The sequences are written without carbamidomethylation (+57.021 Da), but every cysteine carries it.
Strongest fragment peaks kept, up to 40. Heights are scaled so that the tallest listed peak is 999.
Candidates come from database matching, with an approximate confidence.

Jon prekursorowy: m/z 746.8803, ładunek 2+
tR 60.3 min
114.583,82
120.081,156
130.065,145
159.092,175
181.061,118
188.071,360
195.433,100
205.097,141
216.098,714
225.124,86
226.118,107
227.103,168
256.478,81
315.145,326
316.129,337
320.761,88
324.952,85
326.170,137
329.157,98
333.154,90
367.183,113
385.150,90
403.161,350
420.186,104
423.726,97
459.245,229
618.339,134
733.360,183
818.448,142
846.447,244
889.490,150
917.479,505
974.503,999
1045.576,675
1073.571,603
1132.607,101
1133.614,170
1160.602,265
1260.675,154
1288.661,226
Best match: RGDVFASLAGVSQW - confident
Modifications: none
Molecular formula: C67H101N19O20
Calculated mass: 1491.7470 Da
Precursor mass error: -0.7 ppm
Explained intensity: 77%
Bond coverage: 8 of 13
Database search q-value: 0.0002
Observed mass: 1491.746 Da
Order taken from the database: R1-D3, V4-S7
Peak labels: 120.081 (imm. F), 159.092 (imm. W), 205.097 (y1), 216.098 (internal SQ), 315.145 (y2-H2O), 316.129 (y2-NH3), 329.157 (b3), 333.154 (y2), 367.183 (b7²⁺), 403.161 (y3-NH3), 420.186 (y3), 423.726 (b8²⁺), 459.245 (b9²⁺), 733.360 (b7), 818.448 (a8), 846.447 (b8), 889.490 (a9), 917.479 (b9), 974.503 (b10), 1045.576 (a11), 1073.571 (b11), 1132.607 (a12), 1160.602 (b12), 1288.661 (b13)

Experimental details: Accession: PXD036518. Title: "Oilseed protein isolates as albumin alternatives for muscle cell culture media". Digestion was done with trypsin. Fragmentation: HCD; instrument: Orbitrap Exploris 480.